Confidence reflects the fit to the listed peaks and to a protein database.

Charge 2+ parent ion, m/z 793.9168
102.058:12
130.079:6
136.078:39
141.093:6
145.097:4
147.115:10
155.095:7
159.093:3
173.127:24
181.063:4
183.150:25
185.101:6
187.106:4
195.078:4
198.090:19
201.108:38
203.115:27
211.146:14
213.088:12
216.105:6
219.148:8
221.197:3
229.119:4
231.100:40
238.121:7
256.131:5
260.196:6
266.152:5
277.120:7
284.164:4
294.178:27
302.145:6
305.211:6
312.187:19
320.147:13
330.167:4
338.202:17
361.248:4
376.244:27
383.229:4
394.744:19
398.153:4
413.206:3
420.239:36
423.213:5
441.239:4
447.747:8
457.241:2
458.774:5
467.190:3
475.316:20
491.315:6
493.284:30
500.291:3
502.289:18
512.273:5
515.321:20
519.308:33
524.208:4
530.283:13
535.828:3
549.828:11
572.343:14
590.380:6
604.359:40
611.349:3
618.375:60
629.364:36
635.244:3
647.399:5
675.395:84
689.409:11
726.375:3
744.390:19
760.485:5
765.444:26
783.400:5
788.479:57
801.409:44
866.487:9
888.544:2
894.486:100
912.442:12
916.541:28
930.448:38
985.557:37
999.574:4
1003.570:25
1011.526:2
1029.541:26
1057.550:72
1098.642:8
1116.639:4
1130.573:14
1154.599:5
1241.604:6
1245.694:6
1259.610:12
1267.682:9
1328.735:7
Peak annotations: 320.15 -> y3; 530.28 -> y5; 420.24 -> b1; 519.31 -> b2; 618.38 -> b3; 765.44 -> b4; 894.49 -> b5; 1057.55 -> b6; 1154.60 -> b7; 1267.68 -> b8; 512.27 -> y5-H2O; 491.32 -> a2; 590.38 -> a3; 866.49 -> a5; 305.21 -> whole tag
Possible peptides:
#1 (itraq8)-DVVFEYPITEA 99%
Modified residues: an iTRAQ 8-plex tag on the N-terminus
Molecular formula: C67[13C]7H111N14[15N]O23
Precursor error: +0.5 ppm
Bonds covered: 8 of 10
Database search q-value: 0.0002
Precursor neutral mass: 1585.819 Da
Order not fixed by the main ion series: T9-A11

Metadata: Organisms in this study: Lupinus albus and Lupinus mutabilis. Experimental condition: material: embryonic axes; time: 96 h in vitro culture; medium: Heller medium. The sample was digested using trypsin. MS instrument: Q Exactive.